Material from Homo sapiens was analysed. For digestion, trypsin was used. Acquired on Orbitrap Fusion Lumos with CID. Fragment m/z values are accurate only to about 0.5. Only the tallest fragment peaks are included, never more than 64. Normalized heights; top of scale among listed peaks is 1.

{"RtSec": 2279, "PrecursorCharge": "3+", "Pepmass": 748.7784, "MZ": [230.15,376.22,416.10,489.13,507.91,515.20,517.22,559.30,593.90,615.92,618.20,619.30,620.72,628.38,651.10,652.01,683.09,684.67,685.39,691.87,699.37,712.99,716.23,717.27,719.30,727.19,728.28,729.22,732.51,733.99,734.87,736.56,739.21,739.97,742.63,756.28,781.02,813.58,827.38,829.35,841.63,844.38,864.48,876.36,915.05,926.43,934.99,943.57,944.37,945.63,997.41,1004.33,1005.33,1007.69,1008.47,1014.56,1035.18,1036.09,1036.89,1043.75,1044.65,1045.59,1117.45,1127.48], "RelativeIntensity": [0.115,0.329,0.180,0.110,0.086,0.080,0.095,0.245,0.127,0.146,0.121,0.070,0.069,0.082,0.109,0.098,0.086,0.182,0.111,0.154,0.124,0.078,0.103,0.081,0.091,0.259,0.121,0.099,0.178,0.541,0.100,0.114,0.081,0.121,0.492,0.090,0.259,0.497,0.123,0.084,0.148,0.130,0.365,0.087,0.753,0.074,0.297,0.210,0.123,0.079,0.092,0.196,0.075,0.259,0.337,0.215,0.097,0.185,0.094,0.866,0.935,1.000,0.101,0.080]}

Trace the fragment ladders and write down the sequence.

Given a precursor m/z of 748.7784 and a charge of 3+, the neutral mass equals 2243.313 Da.

y ladder, starting at 19.018 for water plus a proton, read from the C-terminus:
y1 376.22: +357.20 = K(+229.16)
y 844.38: +468.16 = an open gap
y 943.57: +99.19 = V
y 1014.56: +70.99 = A
Last y ion to MH+: 1229.76 = an open gap

Series: b; read from: N-terminus; start: a proton (1.007):
b1 416.10: +415.09 = W with the terminal +229.16
b2 517.22: +101.12 = T
b3 618.20: +100.98 = T
b5 876.36: +258.16 = maybe E + E
b6 1004.33: +127.97 = Q
b7 1117.45: +113.12 = L/I

Across the two ladders, b 1117.45 to the complement of y 1014.56: 113.32 = L/I

Combined: [TMT6plex]-WTT{258.16}QLLAV{468.16}K[TMT6plex]. These steps give only the mass of each gap. L is written for L/I.

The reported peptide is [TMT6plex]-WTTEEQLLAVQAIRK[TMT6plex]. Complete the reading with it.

- EE: calculated 258.085, observed 258.16
- QAIR: calculated 468.281, observed 468.16
Whole peptide: calculated 2243.304 Da, measured 2243.313.

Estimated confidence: 99%
Fragment annotation: {"y1+": 376.22, "y5+": 844.38, "y6+": 943.57, "y7+": 1014.56, "y7++": 507.91, "y9++": 620.72, "y10++": 685.39, "y12++": 813.58, "y13++": 864.48, "y14++": 915.05, "b1+": 416.10, "b2+": 517.22, "b3+": 618.20, "b5+": 876.36, "b6+": 1004.33, "b7+": 1117.45, "b7++": 559.30, "b8++": 615.92, "b14++": 934.99, "y2-NH3+": 515.20, "y3-NH3+": 628.38, "y4-NH3+": 699.37, "b10-H2O++": 691.87, "a2+": 489.13, "a4+": 719.30, "precursor-H2O+++": 742.63, "b6+ isotope": 1005.33}